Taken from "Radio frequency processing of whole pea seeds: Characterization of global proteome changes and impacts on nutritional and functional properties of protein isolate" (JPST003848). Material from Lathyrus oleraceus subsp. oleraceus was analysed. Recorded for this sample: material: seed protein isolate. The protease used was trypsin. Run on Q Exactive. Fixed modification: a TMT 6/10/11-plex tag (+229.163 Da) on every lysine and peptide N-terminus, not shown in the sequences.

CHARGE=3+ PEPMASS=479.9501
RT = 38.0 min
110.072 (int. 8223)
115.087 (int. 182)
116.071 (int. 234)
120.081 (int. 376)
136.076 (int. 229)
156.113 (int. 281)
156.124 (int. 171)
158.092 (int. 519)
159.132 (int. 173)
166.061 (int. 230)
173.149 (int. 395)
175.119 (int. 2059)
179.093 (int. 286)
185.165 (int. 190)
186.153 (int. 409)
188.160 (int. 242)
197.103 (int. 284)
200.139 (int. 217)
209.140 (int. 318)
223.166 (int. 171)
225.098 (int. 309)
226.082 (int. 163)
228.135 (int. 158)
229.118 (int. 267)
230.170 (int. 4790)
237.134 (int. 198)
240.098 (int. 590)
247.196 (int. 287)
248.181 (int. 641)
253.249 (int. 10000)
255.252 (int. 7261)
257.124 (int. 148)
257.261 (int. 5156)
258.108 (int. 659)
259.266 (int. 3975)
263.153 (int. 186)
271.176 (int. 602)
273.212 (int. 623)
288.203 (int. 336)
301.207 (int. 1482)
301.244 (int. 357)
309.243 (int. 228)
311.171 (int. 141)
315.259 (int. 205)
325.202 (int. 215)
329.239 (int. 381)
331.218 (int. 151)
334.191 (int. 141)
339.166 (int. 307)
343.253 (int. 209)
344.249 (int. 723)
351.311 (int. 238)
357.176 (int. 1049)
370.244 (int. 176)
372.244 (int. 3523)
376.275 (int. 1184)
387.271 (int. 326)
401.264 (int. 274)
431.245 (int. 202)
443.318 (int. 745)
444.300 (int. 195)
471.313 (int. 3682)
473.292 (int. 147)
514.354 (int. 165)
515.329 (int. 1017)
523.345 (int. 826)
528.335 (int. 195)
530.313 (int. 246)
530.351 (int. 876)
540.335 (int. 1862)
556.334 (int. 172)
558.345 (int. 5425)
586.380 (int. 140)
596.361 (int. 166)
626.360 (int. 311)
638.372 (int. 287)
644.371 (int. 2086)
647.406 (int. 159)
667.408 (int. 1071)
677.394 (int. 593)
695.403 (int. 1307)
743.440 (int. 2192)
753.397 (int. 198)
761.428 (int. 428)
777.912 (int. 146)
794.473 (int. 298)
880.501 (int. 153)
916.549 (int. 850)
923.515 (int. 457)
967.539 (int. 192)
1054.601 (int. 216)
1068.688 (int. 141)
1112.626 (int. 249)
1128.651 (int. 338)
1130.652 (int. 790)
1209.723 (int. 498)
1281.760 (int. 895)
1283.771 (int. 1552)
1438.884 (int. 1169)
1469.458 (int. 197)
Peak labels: 175.12 y1+ +R, 288.20 y2+ +L, 387.27 y3+ +V, 515.33 y4+ +Q, 644.37 y5+ +Q[Deamidated], 743.44 y6+ +V, 880.50 y7+ +H, 967.54 y8+ +S, 301.21 b1+ +A, 372.24 b2+ +A, 471.31 b3+ +V, 558.35 b4+ +S, 695.40 b5+ +H, 794.47 b6+ +V, 923.52 b7+ +Q[Deamidated], 158.09 y1-NH3+, 271.18 y2-NH3+, 370.24 y3-NH3+, 540.34 b4-H2O+, 677.39 b5-H2O+, 273.21 a1+, 344.25 a2+, 443.32 a3+, 530.35 a4+, 667.41 a5+, 197.10 internal-SH-CO, 200.14 internal-QV-CO, 209.14 internal-HV-CO, 225.10 internal-SH, 228.14 internal-QV, 229.12 internal-VQ[Deamidated], 237.13 internal-HV, 258.11 internal-Q[Deamidated]Q, 357.18 internal-VQ[Deamidated]Q, 110.07 imm(H), 230.17 intact tag
Best hit: AAVSHVQ[Deamidated]QVLR
Confidence: firm
Modifications: deamidation on Q7; Mass error: -1.2 ppm; Explained intensity: 51%; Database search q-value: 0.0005; Order not shown by the fragments: none